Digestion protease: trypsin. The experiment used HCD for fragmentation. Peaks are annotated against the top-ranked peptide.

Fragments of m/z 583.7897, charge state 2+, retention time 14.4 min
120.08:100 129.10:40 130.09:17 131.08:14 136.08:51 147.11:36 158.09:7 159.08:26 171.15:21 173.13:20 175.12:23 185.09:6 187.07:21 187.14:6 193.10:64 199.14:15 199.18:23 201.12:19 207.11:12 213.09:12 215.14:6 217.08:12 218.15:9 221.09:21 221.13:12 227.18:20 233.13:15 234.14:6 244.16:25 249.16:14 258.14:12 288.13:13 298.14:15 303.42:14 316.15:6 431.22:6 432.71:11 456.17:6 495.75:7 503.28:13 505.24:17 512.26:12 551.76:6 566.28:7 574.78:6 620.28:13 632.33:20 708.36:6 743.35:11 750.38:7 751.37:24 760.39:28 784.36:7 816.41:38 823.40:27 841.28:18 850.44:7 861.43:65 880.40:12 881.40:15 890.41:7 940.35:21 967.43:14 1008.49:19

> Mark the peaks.
147.11 y_1 +K
503.28 y_4 +NIE
632.33 y_5 +E
760.39 y_6 +Q
861.43 y_7 +T
431.22 y_7++
1008.49 y_8 +F
159.08 b_2 +AS
129.10 y_1-H2O
130.09 y_1-NH3
258.14 y_2-H2O
743.35 y_6-NH3
495.75 y_8-H2O++
288.13 b_3-H2O
131.08 a_2
574.78 prec-H2O++
120.08 immonium F

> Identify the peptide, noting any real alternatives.
ASFTQENIEK - 99%

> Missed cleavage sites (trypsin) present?
None.

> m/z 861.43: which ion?
The m/z 861.43 peak is y_7, meaning the last 7 residues (TQENIEK), charge 1+.